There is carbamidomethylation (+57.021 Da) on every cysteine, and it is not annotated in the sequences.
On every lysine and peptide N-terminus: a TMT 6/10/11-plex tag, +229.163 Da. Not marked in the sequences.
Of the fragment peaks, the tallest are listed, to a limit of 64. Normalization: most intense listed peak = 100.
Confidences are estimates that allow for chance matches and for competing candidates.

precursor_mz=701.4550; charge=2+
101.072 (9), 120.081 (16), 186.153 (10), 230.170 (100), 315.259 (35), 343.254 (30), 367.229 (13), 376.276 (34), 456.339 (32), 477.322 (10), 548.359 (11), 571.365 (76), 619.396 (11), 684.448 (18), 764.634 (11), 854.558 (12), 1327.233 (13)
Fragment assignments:
- 230.170: tag ion
- 571.365: b(3)
- 315.259: a(1)
- 376.276: y(1)
- 456.339: b(2)
- 343.254: b(1)
- 684.448: b(4)
- 854.558: b(6)
- 548.359: y(3)
- 619.396: y(4)
- 477.322: y(2)
Candidate: LLDIVAATK (0.99)
Mods: only the fixed ones | Bonds covered: 8 of 8 | Protein match: Beta-hexosaminidase (hexb, A0A8M2BJ34) | Residues: 374-382 | Organism: Danio rerio | Measured neutral mass: 1400.895 Da

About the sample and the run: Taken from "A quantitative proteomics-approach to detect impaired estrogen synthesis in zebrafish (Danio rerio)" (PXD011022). Sample origin: Danio rerio. Experimental condition: material: testis; time: 21 days exposure. The peptides come from proteins digested with trypsin. The mass spectrometer used for acquisition was Q Exactive.